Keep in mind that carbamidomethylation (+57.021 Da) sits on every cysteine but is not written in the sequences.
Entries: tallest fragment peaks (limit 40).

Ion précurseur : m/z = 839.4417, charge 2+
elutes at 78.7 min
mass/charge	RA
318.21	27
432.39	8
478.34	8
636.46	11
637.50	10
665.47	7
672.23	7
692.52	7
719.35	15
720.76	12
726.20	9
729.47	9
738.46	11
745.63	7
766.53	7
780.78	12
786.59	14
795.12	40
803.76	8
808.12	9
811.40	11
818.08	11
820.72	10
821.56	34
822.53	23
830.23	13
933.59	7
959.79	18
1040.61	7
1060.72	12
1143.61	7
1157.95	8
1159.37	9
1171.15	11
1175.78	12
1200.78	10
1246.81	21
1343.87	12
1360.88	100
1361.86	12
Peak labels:
318.21	y(3)
432.39	y(4)
719.35	y(7)
933.59	y(9)
1143.61	y(11)
1200.78	y(12)
478.34	b(4)
745.63	b(7)
959.79	b(9)
1060.72	b(10)
1175.78	b(11)
1246.81	b(12)
1360.88	b(13)
729.47	b(14)++
795.12	b(15)++
1343.87	b(13)-NH3
1361.86	b(13) 13C
Rank 1: VHIQGPLTLTDANPMA - 99%
Cleavages seen: 10 of 15
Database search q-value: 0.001
Protein: Uncharacterized protein (MXAN_2595, Q1D959)
Position in protein: 226-241
Protein's organism: Myxococcus xanthus
Cleavage: one end was not made by the enzyme
Order taken from the database: V1-Q4, P6-L7, T8-L9

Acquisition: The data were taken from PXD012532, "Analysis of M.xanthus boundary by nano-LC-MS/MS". The sample originates from Myxococcus xanthus DK 1622. Conditions of this sample: strain: DK1622; material: colony cells from interaction zone; medium: CTT agar (1.5%); pairing: wild type with wild type (non-boundary); genotype: wild type. Digested with trypsin. Mass spectrometer: LTQ Orbitrap Velos. Fragmentation method: CID. Fragment masses are of low resolution, good to about 0.5 m/z.